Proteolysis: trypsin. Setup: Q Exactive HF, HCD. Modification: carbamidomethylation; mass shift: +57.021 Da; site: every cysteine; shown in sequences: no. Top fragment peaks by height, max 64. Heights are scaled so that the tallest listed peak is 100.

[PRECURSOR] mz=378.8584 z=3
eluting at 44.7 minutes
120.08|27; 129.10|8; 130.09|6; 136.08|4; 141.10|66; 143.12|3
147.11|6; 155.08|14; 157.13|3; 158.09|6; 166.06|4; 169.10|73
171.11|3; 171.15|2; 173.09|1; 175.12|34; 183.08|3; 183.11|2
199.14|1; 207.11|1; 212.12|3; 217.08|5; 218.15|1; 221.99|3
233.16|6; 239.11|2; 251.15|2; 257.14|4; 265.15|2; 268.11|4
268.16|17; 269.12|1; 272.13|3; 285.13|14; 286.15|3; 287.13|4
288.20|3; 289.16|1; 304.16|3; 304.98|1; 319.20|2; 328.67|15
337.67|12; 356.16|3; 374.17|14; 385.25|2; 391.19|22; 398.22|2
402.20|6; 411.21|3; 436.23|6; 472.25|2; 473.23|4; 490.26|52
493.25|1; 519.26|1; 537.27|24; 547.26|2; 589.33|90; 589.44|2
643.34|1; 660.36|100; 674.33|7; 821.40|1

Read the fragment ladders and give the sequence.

The precursor's neutral mass is 1133.553 Da, given m/z 378.8584 and charge 3+.

y series, C-terminal residue first, counted from water plus a proton (19.018):
y1 175.12: +156.10 = R
y2 289.16: +114.04 = N
y3 436.23: +147.07 = F
y4 537.27: +101.04 = T
y5 674.33: +137.06 = H
y6 821.40: +147.07 = F
The last y ion falls 313.16 short of MH+, which corresponds to a gap, not read here

That gives {313.16}FHTFNR; these steps do not settle the rest.

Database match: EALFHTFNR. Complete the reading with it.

313.16: EAL, 313.164 by calculation
Its calculated mass is 1133.562 Da, and the precursor gives 1133.553.

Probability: 99%
Ion assignments:
120.08,immonium F
158.09,y1-NH3
173.09,a2
175.12,y1
183.08,b2-H2O
272.13,y2-NH3
289.16,y2
328.67,y5-H2O^2
337.67,y5^2
398.22,internal LFH
402.20,y6-H2O^2
411.21,y6^2
436.23,y3
519.26,y4-H2O
537.27,y4
674.33,y5
821.40,y6